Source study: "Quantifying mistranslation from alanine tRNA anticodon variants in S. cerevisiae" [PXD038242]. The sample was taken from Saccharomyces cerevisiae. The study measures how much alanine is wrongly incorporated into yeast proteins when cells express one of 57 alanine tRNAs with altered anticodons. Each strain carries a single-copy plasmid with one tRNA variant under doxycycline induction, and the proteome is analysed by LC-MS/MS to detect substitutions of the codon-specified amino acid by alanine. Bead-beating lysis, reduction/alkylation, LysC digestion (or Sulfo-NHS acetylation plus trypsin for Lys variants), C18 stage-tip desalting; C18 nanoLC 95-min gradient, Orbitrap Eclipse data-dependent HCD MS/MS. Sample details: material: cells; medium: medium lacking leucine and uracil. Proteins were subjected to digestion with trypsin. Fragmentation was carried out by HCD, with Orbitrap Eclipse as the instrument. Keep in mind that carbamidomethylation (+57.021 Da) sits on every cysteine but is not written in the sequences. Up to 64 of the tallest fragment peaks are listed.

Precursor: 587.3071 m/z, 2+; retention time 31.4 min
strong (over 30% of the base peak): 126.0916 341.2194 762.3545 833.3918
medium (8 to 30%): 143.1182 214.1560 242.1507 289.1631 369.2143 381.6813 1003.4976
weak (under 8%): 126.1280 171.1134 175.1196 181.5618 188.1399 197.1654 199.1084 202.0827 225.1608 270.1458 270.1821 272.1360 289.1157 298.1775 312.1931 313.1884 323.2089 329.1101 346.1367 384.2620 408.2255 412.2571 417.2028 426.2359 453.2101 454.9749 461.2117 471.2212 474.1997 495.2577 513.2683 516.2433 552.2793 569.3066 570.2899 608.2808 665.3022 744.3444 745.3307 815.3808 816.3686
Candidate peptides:
1) AVK[+42.0106]APGFGDNR, probability 99%
Calculated mass: 1172.5938 Da
Backbone bonds with an ion: 8 of 10
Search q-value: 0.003
Protein: Heat shock protein 60, mitochondrial (HSP60, P19882)
Location: 296-306
Specificity: one end was not made by the enzyme
Order not fixed by the main ion series: A1-V2, G8-D9
Peak labels: y1 (175.1196); y2 (289.1631); y4 (461.2117); y5 (608.2808); y6 (665.3022); y7 (762.3545); y7²⁺ (381.6813); y8 (833.3918); y8²⁺ (417.2028); y9 (1003.4976); b2 (171.1134); b3 (341.2194); b4 (412.2571); y2-NH3 (272.1360); y7-H2O (744.3444); y7-NH3 (745.3307); y8-H2O (815.3808); y8-NH3 (816.3686); b3-H2O (323.2089); a2 (143.1182); a4 (384.2620); int K[+42.0106]A-CO (214.1560); int K[+42.0106]A (242.1507); int VK[+42.0106] (270.1821); int PGFGD (474.1997); immonium K(ac)-NH3 (126.0916)